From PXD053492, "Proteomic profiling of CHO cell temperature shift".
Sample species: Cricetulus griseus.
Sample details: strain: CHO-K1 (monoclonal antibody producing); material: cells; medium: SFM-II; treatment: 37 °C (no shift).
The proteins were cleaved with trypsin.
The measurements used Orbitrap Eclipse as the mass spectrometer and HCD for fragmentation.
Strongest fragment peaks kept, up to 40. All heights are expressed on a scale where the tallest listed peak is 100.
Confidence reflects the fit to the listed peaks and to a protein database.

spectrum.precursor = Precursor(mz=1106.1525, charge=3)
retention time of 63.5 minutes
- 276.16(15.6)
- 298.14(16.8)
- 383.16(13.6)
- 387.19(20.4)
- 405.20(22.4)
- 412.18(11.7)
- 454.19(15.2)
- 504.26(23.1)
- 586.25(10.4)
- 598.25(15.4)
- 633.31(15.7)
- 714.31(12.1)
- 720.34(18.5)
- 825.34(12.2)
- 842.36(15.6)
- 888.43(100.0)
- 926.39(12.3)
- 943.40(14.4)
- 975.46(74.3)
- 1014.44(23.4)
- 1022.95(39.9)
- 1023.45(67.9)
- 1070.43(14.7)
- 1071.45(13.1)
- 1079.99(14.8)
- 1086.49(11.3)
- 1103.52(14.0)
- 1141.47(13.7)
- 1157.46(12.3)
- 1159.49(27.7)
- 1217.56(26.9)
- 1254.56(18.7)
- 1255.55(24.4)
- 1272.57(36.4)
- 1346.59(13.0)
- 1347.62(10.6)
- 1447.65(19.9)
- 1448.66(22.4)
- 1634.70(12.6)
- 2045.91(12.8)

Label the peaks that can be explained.
276.16 (y2+) | 405.20 (y3+) | 504.26 (y4+) | 633.31 (y5+) | 720.34 (y6+) | 888.43 (y8+) | 975.46 (y9+) | 1103.52 (y10+) | 1217.56 (y11+) | 1346.59 (y12+) | 1447.65 (y13+) | 1022.95 (y19++) | 586.25 (b6+) | 714.31 (b7+) | 842.36 (b8+) | 943.40 (b9+) | 1159.49 (b11+) | 1272.57 (b12+) | 387.19 (y3-H2O+) | 1086.49 (y10-NH3+) | 1014.44 (y19-NH3++) | 383.16 (b4-NH3+) | 454.19 (b5-NH3+) | 825.34 (b8-NH3+) | 926.39 (b9-NH3+) | 1141.47 (b11-H2O+) | 1254.56 (b12-H2O+) | 1255.55 (b12-NH3+) | 298.14 (int PAE) | 412.18 (int PAEN) | 598.25 (int PAENGE) | 1023.45 (y19++ 13C) | 1448.66 (y13+ 13C)

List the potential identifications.
QAEAADQQTTDLPAENGETENQSPASEVEEK
Certainty: 99%